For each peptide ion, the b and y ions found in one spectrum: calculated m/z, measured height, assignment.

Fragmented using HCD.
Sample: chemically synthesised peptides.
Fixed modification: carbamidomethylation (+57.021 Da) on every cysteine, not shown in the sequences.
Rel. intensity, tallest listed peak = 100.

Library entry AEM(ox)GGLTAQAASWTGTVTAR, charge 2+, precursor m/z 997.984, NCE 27
175.119 10 y1+
347.204 19 y3+
462.165 11 b5+
575.249 19 b6+
604.341 34 y6+
676.297 21 b7+
705.389 38 y7+
747.334 16 b8+
875.393 21 b9+
891.468 41 y8+
897.944 13 y18++
946.430 25 b10+
978.500 76 y9+
1049.537 71 y10+
1120.575 96 y11+
1248.633 92 y12+
1319.670 89 y13+
1420.718 100 y14+
1647.845 16 y17+

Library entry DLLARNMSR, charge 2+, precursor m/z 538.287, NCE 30
175.119 20 y1+
229.118 18 b2+
262.151 2 y2+
342.202 6 b3+
393.191 1 y3+
424.232 6 y7++
480.774 100 y8++
507.234 6 y4+
569.341 2 b5+
814.424 4 b7+
901.456 9 b8+

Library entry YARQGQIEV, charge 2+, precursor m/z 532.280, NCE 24
118.086 9 y1+
235.108 6 b2+
247.129 21 y2+
352.677 12 b6++
360.213 10 y3+
391.209 8 b3+
409.219 26 b7++
450.749 1 y8++
473.741 100 b8++
488.271 1 y4+
519.267 4 b4+
545.293 1 y5+
576.289 3 b5+
673.352 2 y6+
704.347 44 b6+
817.432 74 b7+
829.453 9 y7+
900.490 3 y8+
946.474 21 b8+

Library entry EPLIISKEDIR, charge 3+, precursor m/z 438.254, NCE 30
175.119 11 y1+
288.203 100 y2+
330.687 19 y5++
374.203 59 y6++
403.230 9 y3+
430.745 57 y7++
487.287 23 y8++
532.273 36 y4+
543.830 18 y9++
592.356 1 y10++
660.367 22 y5+
747.400 74 y6+
860.484 22 y7+

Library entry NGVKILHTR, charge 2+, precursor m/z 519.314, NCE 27
172.072 27 b2+
175.119 18 y1+
271.140 55 b3+
276.167 14 y2+
384.248 42 y6++
413.226 27 y3+
433.782 20 y7++
462.293 20 y8++
512.319 19 b5+
526.310 52 y4+
625.403 9 b6+
639.394 58 y5+
762.462 5 b7+
767.489 100 y6+

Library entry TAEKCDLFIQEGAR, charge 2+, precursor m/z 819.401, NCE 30
173.092 22 b2+
175.119 7 y1+
246.156 2 y2+
302.135 11 b3+
303.178 15 y3+
430.230 4 b4+
432.220 9 y4+
560.279 27 y5+
590.260 11 b5+
604.790 1 y10++
668.838 36 y11++
673.363 29 y6+
705.287 8 b6+
733.359 15 y12++
768.877 7 y13++
818.371 6 b7+
820.431 45 y7+
933.515 33 y8+
965.440 4 b8+
1048.542 47 y9+
1078.524 4 b9+
1206.582 1 b10+
1208.573 100 y10+
1335.625 2 b11+
1336.668 15 y11+
1465.710 6 y12+

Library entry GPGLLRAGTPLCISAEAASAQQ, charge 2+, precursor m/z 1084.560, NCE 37
147.076 98 y1+
155.081 11 b2+
212.103 86 b3+
275.135 69 y2+
346.172 19 y3+
433.204 21 y4+
517.311 19 b11++
575.278 12 y6+
594.372 55 b6+
597.327 60 b12++
653.869 13 b13++
697.385 21 b14++
722.431 16 b8+
823.478 100 b9+
1033.615 81 b11+
1193.646 47 b12+
1306.730 49 b13+
1393.762 17 b14+
1593.842 17 b16+

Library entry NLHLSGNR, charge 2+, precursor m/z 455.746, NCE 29
175.119 7 y1+
228.134 5 b2+
342.183 100 y6++
346.183 6 y3+
365.193 22 b3+
398.725 8 y7++
433.215 49 y4+
478.277 2 b4+
546.299 71 y5+
683.358 49 y6+

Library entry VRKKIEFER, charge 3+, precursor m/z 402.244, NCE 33
175.119 41 y1+
256.177 12 b2+
256.687 23 b4++
304.162 14 y2+
313.229 24 b5++
377.750 6 b6++
384.272 19 b3+
451.230 72 y3+
475.277 2 y7++
512.367 52 b4+
515.806 2 b8++
553.327 5 y8++
580.273 100 y4+
625.451 4 b5+
693.357 25 y5+
754.493 2 b6+
821.452 3 y6+